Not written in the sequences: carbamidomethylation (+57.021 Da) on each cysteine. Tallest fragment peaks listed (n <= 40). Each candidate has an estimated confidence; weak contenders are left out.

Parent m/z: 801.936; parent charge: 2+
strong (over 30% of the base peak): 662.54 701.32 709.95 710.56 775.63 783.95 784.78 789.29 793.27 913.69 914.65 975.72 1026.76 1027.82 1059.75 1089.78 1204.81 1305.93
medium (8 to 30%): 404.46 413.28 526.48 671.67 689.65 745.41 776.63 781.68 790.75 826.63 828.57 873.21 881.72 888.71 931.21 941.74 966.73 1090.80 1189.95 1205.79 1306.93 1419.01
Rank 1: IALTDNSIIEESLGK 99%
Modified residues: none; Formula: C69H119N17O26; Explained intensity: 51%; Bond coverage: 9 of 14; Neutral mass: 1601.857 Da
Annotation: 404.46: y4; 662.54: y6; 709.95: y13^2+; 775.63: y7; 776.63: y7 isotope; 793.27: precursor-18^2+; 828.57: b8; 888.71: y8; 941.74: b9; 975.72: y9; 1089.78: y10; 1090.80: y10 isotope; 1204.81: y11; 1205.79: y11 isotope; 1305.93: y12; 1306.93: y12 isotope; 1419.01: y13

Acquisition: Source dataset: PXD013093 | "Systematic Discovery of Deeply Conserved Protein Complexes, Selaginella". Species of origin: Selaginella moellendorffii. The sample: run type: fraction series; material: green tissue; extract: native protein extract, size exclusion chromatography; fraction: SEC fraction 30. The digesting enzyme was trypsin. Instrument used: Orbitrap Fusion Lumos. The fragment scans are low resolution (about ±0.5 m/z).